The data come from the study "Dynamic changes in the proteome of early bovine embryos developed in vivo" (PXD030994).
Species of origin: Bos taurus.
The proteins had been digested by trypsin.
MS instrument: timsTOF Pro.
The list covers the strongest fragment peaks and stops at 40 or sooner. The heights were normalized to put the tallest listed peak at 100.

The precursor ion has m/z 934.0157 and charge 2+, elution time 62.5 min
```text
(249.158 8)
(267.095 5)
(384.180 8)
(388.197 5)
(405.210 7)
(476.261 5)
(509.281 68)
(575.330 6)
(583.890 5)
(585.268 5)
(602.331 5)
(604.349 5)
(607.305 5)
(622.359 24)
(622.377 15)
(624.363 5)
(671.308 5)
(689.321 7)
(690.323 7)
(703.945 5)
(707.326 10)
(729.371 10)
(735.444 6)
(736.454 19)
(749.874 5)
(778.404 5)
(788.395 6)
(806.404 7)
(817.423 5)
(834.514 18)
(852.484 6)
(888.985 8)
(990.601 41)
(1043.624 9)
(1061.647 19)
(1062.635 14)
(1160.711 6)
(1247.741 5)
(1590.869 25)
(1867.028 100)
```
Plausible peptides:
#1 YLQGTGSVAGVVLLPAGHK [99%]
Mods: none
Formula: C85H139N23O24
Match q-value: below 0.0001
Identified fragments:
249.158	a2
405.210	b3
509.281	y5
622.359	y6
624.363	y13++
689.321	b7-H2O
707.326	b7
735.444	y7
778.404	a8
788.395	b8-H2O
806.404	b8
834.514	y8
852.484	y18++
990.601	y10
1061.647	y11
1160.711	y12
1247.741	y13
1590.869	y17
1867.028	precursor